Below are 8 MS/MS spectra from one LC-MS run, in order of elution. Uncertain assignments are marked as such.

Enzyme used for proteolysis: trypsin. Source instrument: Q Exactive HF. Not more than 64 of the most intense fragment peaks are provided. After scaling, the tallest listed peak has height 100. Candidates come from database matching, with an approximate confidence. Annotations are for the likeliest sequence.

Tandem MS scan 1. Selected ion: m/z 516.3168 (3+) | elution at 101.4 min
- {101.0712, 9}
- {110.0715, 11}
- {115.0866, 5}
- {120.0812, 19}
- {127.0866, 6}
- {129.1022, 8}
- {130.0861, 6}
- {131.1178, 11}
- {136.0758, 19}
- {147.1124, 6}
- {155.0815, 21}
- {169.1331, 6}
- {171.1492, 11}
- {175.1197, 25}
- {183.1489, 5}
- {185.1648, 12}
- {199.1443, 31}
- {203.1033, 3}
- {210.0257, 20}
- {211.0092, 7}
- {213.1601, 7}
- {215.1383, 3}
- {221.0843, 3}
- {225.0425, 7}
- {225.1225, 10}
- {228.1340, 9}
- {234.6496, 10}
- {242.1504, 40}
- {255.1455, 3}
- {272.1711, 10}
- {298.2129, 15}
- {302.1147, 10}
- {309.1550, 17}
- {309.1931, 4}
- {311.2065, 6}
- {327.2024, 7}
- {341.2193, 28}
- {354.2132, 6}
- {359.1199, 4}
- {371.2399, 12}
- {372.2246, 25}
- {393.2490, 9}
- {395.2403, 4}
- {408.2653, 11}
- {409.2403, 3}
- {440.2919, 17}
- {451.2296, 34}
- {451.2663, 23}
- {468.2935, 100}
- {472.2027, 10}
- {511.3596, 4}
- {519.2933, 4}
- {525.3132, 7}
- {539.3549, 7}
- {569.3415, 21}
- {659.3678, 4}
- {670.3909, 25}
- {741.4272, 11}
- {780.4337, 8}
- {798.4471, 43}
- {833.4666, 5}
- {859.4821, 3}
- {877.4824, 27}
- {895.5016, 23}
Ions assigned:
ion	m/z
imm(Q)	101.0712
int(PG-CO)	127.0866
int(PG)	155.0815
int(VV-CO)	171.1492
y1	175.1197
int(VL-CO)	185.1648
int(VV)	199.1443
int(TT)	203.1033
int(VL)	213.1601
b2-NH3	225.1225
int(QV)	228.1340
y4++	234.6496
b2	242.1504
int(VVV)	298.2129
int(QVV)	327.2024
b3	341.2193
y3-NH3	354.2132
y3	371.2399
b4	440.2919
y4-NH3	451.2663
y4	468.2935
a5	511.3596
b5	539.3549
y5	569.3415
y6	670.3909
y7	741.4272
y8-H2O	780.4337
y8	798.4471
y9-H2O	877.4824
y9	895.5016
Sequence: IQVVVLPGATTPPVR, probability 99%
Elemental formula: C71H123N19O19
Theoretical neutral mass: 1545.9243 Da
Explained intensity: 65%
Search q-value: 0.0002

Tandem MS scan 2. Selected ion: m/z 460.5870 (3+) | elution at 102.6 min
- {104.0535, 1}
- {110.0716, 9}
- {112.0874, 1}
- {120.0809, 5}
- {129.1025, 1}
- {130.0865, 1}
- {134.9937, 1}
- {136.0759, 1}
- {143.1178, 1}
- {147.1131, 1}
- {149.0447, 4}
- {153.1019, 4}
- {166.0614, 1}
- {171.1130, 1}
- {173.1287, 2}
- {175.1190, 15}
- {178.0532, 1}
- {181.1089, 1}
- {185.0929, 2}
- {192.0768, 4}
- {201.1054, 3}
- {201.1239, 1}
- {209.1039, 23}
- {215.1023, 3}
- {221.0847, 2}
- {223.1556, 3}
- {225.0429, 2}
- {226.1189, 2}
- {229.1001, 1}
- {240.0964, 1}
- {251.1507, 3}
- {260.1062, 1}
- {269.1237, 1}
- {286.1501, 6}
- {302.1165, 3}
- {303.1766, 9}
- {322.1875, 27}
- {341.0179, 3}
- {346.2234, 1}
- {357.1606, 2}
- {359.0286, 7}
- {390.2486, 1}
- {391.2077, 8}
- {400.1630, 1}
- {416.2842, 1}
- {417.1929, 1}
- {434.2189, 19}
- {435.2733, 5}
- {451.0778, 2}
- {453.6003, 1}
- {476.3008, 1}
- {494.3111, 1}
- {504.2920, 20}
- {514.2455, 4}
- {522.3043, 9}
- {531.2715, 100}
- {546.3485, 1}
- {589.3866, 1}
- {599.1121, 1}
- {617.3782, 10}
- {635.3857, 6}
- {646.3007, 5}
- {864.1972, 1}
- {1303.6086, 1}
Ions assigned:
ion	m/z
imm(M)	104.0535
imm(H)	110.0716
imm(R-NH3)	112.0874
int(LS-CO)	173.1287
y1	175.1190
a2	181.1089
int(PM-CO)	201.1054
int(LS)	201.1239
b2	209.1039
int(VD)	215.1023
int(HL-CO)	223.1556
int(PM)	229.1001
int(HL)	251.1507
int(MQ)	260.1062
y2-NH3	286.1501
y2	303.1766
b3	322.1875
int(PMQ)	357.1606
y3-NH3	417.1929
y3	434.2189
b4	435.2733
a5	494.3111
b5-H2O	504.2920
y4-NH3	514.2455
b5	522.3043
y4	531.2715
b6-H2O	617.3782
b6	635.3857
y5	646.3007
Sequence: AHLLSLVDPMQR, probability 99%
Elemental formula: C60H102N18O17S
Theoretical neutral mass: 1378.7391 Da
Explained intensity: 79%
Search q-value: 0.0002

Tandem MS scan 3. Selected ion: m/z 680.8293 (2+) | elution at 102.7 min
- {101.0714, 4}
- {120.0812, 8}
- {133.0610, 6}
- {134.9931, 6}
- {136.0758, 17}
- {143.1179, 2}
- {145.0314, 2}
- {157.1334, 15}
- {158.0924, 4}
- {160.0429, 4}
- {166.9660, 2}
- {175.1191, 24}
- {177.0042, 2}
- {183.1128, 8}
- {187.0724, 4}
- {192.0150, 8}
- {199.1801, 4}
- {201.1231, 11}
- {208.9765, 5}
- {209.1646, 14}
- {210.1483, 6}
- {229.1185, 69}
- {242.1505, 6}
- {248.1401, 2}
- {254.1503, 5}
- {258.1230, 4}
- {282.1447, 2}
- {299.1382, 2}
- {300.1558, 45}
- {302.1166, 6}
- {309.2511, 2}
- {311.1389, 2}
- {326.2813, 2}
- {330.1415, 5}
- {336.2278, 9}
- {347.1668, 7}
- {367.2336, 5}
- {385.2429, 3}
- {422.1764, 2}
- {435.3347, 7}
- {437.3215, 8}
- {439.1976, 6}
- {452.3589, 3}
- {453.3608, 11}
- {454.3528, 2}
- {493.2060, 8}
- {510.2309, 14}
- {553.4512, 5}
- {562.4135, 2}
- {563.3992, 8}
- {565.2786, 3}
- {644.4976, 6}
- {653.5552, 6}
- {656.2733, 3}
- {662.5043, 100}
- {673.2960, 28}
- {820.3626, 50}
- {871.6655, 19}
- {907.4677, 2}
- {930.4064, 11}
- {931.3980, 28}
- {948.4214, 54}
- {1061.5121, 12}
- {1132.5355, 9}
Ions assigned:
ion	m/z
imm(Q)	101.0714
imm(F)	120.0812
imm(Y)	136.0758
y1-NH3	158.0924
y1	175.1191
int(DA)	187.0724
a2	201.1231
b2	229.1185
int(IQ)	242.1505
b3-H2O	282.1447
b3	300.1558
int(FY)	311.1389
y3-NH3	330.1415
y3	347.1668
int(QFY)	439.1976
y4-NH3	493.2060
y4	510.2309
y5-NH3	656.2733
y5	673.2960
y6	820.3626
y7-H2O	930.4064
y7-NH3	931.3980
y7	948.4214
y8	1061.5121
y9	1132.5355
Sequence: LDAIQFYYGDR, probability 99%
Elemental formula: C63H89N15O19
Theoretical neutral mass: 1359.6459 Da
Explained intensity: 58%
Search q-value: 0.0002

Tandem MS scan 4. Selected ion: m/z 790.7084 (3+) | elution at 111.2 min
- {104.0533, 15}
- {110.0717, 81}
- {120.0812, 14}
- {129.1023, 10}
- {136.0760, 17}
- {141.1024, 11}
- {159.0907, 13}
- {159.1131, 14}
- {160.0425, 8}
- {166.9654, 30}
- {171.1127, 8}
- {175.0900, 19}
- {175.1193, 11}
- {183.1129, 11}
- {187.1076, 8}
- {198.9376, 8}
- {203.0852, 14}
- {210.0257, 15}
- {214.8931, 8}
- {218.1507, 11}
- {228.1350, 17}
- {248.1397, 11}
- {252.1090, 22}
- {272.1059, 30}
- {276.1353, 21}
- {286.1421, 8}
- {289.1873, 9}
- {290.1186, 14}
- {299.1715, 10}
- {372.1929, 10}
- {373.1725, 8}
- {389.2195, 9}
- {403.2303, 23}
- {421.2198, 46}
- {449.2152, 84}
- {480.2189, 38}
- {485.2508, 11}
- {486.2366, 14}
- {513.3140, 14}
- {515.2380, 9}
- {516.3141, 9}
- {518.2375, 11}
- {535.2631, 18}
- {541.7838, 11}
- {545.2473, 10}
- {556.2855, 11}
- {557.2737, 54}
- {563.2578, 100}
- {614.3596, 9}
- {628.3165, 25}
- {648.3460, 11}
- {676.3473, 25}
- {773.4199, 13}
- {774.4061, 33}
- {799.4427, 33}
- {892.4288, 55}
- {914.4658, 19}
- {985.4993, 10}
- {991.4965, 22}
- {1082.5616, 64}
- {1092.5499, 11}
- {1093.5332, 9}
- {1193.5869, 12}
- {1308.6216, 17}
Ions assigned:
ion	m/z
imm(M)	104.0533
imm(H)	110.0717
imm(Y)	136.0760
a2	175.0900
y1	175.1193
b2	203.0852
b3-H2O	272.1059
int(DVA)	286.1421
b3	290.1186
int(GLSD)	373.1725
y6	628.3165
y8	892.4288
y9	991.4965
y10	1092.5499
y11	1193.5869
y12	1308.6216
Sequence: MASVGLSDVAMDTTVTYATSHGR, probability 90%
Elemental formula: C98H160N28O36S2
Theoretical neutral mass: 2369.0991 Da
Explained intensity: 27%
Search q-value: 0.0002

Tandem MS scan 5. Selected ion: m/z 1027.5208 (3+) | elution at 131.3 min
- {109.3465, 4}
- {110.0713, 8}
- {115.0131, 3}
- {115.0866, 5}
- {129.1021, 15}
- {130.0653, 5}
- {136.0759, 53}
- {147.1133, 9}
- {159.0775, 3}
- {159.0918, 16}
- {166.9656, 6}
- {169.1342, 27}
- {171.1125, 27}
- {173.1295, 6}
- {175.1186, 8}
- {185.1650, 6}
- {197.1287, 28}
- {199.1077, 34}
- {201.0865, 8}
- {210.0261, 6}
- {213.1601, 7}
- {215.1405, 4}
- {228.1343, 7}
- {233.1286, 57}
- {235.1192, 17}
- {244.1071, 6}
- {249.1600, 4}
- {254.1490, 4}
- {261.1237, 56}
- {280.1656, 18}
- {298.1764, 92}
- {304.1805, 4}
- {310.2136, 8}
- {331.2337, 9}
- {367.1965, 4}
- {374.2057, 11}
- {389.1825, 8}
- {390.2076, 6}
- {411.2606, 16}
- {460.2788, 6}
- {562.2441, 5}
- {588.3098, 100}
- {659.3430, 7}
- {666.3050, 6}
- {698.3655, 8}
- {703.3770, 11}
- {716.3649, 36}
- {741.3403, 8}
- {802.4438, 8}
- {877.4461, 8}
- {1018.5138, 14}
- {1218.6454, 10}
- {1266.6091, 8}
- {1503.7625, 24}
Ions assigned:
ion	m/z
imm(H)	110.0713
y1-H2O	129.1021
y1	147.1133
imm(W)	159.0918
a2	171.1125
b2	199.1077
b3-H2O	280.1656
b3	298.1764
int(PVL)	310.2136
y3	331.2337
b4	411.2606
y4	460.2788
y12++	659.3430
b7	698.3655
y6	703.3770
y7	802.4438
y16++	877.4461
y9	1018.5138
y11	1218.6454
y14	1503.7625
Sequence: TPVLSAEASTGDTPHLGEVTVSEVGWEALK, probability 90%
Elemental formula: C135H214N34O48
Theoretical neutral mass: 3079.5350 Da
Explained intensity: 40%
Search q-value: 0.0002

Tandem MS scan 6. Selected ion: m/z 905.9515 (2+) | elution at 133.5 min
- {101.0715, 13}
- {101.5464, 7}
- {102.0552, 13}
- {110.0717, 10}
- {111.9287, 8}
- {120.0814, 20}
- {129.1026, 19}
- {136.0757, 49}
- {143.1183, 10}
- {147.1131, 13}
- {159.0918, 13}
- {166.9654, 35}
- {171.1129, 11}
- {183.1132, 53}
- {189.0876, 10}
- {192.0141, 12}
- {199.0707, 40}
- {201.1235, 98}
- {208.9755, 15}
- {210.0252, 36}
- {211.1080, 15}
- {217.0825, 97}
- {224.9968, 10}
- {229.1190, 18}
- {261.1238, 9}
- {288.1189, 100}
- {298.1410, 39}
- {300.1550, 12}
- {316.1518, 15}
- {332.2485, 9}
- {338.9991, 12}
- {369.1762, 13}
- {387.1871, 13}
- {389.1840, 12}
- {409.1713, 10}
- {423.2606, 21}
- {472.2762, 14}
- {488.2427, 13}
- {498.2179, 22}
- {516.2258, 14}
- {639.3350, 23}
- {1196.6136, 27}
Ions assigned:
ion	m/z
a1	102.0552
y1-H2O	129.1026
imm(Y)	136.0757
y1	147.1131
a2	201.1235
b2-H2O	211.1080
b2	229.1190
int(SEA)	288.1189
b3-H2O	298.1410
int(EAV)	300.1550
b3	316.1518
int(VSEA)	387.1871
y3	423.2606
b5-H2O	498.2179
b5	516.2258
y5	639.3350
y10	1196.6136
Sequence: EVSEAVVDTLESEYLK, probability 75% or EVSAEVVDTLESEYLK, probability 15%

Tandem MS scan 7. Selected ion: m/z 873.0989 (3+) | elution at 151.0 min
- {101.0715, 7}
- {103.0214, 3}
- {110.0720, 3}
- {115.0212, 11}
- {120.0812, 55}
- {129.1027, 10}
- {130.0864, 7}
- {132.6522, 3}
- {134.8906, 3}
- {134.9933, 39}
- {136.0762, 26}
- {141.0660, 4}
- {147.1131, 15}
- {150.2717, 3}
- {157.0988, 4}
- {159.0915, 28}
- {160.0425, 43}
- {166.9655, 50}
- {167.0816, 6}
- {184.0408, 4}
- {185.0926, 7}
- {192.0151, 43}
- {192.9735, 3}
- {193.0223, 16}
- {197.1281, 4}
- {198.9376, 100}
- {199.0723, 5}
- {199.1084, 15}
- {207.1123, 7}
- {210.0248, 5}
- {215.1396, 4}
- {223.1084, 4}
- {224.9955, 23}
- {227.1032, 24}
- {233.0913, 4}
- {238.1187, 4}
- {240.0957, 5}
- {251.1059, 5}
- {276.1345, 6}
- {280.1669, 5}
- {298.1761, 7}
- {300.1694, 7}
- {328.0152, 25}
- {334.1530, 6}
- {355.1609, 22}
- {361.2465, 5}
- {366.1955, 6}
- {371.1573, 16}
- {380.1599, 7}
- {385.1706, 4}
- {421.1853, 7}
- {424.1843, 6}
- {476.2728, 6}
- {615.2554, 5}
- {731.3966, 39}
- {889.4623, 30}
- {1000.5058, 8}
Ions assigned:
ion	m/z
imm(Q)	101.0715
imm(F)	120.0812
y1-H2O	129.1027
y1-NH3	130.0864
imm(Y)	136.0762
y1	147.1131
imm(W)	159.0915
a2	223.1084
b2-H2O	233.0913
b2	251.1059
int(PEQ)	355.1609
y3	361.2465
y7++	366.1955
int(PSAD)	371.1573
b3-H2O	380.1599
int(SFW)	421.1853
y4	476.2728
y7	731.3966
y9	889.4623
y10-NH3	1000.5058
Sequence: YSFWLTTIPEQSFQGTPSADTLK, probability 90%
Elemental formula: C121H177N27O38
Theoretical neutral mass: 2616.2748 Da
Explained intensity: 38%
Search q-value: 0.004

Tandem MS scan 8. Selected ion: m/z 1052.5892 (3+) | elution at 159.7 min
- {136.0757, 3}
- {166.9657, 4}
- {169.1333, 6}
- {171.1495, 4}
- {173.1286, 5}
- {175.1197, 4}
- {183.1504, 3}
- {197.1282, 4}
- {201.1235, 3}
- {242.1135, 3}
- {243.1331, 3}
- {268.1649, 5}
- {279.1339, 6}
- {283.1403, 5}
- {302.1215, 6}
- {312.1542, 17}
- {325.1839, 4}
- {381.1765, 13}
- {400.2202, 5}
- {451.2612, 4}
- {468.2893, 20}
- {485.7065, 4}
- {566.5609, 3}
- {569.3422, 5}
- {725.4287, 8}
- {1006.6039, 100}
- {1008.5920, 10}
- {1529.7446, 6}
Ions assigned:
ion	m/z
int(VP-CO)	169.1333
a2	171.1495
int(SI-CO)	173.1286
y1	175.1197
int(VP)	197.1282
int(SI)	201.1235
int(LE)	243.1331
int(VPA)	268.1649
int(PVD)	312.1542
b5	400.2202
y4-NH3	451.2612
y4	468.2893
y5	569.3422
y7	725.4287
y10	1006.6039
Sequence: VVGGSVPLESSVLVSIEPVDSVPALGVTPPVR, probability 60%